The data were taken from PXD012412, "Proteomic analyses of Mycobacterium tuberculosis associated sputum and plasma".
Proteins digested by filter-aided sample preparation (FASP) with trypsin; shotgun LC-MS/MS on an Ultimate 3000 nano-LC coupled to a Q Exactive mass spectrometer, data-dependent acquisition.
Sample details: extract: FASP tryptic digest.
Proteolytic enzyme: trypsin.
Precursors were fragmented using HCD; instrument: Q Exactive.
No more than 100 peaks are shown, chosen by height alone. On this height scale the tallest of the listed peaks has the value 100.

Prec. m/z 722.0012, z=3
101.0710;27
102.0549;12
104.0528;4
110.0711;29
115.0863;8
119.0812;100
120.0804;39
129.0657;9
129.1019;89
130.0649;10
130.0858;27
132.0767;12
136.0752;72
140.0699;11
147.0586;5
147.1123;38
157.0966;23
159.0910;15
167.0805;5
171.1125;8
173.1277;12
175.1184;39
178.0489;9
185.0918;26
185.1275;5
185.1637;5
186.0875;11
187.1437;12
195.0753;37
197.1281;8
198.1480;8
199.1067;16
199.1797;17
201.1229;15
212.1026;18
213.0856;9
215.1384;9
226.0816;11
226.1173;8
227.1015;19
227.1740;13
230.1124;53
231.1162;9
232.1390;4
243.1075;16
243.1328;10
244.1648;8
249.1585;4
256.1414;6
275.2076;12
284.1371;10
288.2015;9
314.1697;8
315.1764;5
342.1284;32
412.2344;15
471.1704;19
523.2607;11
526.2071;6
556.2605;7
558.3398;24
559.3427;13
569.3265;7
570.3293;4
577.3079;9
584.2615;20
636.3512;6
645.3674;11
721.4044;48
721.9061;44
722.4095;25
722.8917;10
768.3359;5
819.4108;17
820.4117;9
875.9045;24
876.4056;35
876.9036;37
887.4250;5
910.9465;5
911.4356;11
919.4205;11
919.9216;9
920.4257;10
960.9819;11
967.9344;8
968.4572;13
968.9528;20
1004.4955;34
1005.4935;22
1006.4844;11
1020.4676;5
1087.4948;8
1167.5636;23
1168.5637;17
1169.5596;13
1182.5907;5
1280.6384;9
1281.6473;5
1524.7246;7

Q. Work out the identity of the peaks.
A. 101.0710 (Imm-Q); 102.0549 (Imm-E); 129.1019 (y1-H2O); 130.0858 (y1-NH3); 136.0752 (Imm-Y); 147.1123 (y1); 159.0910 (Imm-W); 212.1026 (b2-H2O); 213.0856 (b2-NH3); 230.1124 (b2); 231.1162 (b2 M+1); 275.2076 (y2); 342.1284 (PED internal); 412.2344 (PWK internal); 471.1704 (PEDE internal); 558.3398 (y4); 559.3427 (y4 M+1); 645.3674 (y5); 819.4108 (y6); 820.4117 (y6 M+1); 875.9045 (y14++); 876.4056 (y14++ M+1); 876.9036 (y14++ M+2); 919.4205 (y15++); 919.9216 (y15++ M+1); 920.4257 (y15++ M+2); 967.9344 (y16++); 1004.4955 (y8); 1005.4935 (y8 M+1); 1167.5636 (y9); 1168.5637 (y9 M+1); 1169.5596 (y9 M+2); 1280.6384 (y10); 1281.6473 (y10 M+1); 1524.7246 (y12)

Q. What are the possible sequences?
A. TQPSPEDELYGQC[Propionamide]SPWKK
Estimated confidence: 90%
Other possibilities: none

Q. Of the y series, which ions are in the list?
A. y1, y2, y4, y5, y6, y8, y9, y10, y12, y14, y15 and y16.

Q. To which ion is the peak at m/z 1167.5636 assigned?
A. That's y9 at m/z 1167.5636, in other words the last 9 residues (YGQCSPWKK), charge 1+.